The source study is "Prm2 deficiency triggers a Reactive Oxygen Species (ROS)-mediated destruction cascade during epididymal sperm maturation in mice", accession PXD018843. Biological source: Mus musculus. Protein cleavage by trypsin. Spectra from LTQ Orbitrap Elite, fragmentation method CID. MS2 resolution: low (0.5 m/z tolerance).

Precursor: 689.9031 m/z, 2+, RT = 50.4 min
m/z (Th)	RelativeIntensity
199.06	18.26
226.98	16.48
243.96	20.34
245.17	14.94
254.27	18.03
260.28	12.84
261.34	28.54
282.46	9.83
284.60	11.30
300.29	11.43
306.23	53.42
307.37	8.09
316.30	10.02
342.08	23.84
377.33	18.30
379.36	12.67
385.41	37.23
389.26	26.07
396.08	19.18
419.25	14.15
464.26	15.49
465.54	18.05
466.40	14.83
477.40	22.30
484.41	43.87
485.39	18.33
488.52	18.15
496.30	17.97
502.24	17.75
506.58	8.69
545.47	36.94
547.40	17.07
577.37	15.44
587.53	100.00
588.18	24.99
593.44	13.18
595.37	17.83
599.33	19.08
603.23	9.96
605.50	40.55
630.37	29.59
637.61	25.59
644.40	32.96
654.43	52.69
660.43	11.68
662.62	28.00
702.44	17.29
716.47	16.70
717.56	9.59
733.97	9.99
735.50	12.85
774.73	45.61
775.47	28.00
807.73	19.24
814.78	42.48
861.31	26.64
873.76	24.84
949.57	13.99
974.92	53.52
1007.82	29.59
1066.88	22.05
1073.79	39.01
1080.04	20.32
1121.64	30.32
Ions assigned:
ion	m/z
y2	260.28
b3	306.23
a4	377.33
b5-H2O	488.52
b5	506.58
y5	547.40
b6-H2O	587.53
b6	605.50
y13++	654.43
y6	660.43
b7	662.62
y8	774.73
y9	873.76
y10	974.92
y11	1073.79
Candidates:
- AAYVTVGGITSVIK: secure, 99%
Precursor error: +3.5 ppm | Cleavages seen: 9 of 13 | Protein match: Saccharopine dehydrogenase-like oxidoreductase (Sccpdh, Q8R127) | Protein's organism: Mus musculus | Specificity: one end was not made by the enzyme | Order not fixed by the main ion series: A2-Y3, T10-V12, I13-K14